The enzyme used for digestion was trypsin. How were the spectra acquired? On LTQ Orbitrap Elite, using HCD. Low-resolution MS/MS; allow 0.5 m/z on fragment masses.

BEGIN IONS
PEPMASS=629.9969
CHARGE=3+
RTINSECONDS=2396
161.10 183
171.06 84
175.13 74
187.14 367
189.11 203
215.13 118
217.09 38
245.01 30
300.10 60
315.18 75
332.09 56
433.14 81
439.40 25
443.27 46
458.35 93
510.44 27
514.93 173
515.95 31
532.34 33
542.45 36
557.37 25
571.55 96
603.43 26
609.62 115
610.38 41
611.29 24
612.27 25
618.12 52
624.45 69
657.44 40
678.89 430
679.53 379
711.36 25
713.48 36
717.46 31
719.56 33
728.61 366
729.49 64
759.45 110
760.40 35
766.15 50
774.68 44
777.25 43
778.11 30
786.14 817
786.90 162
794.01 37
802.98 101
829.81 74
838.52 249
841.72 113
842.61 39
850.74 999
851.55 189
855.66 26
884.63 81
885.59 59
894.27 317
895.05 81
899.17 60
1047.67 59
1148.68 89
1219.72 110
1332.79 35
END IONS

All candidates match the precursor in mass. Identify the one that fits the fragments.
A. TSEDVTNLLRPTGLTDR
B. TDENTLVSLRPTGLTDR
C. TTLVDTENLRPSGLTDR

A
Match counts for b and y ions: 14 for A, 7 for B and 5 for C.

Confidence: 99%
Peak labels:
850.74	y15 2+
786.14	y14 2+
678.89	y12 2+
728.61	y13 2+
894.27	y16 2+
189.11	b2
161.10	a2
514.93	y9 2+
841.72	y15-H2O 2+
759.45	y7
571.55	y10 2+
458.35	y8 2+
171.06	b2-H2O
433.14	b4
175.13	y1
760.40	y7 M+1
532.34	b5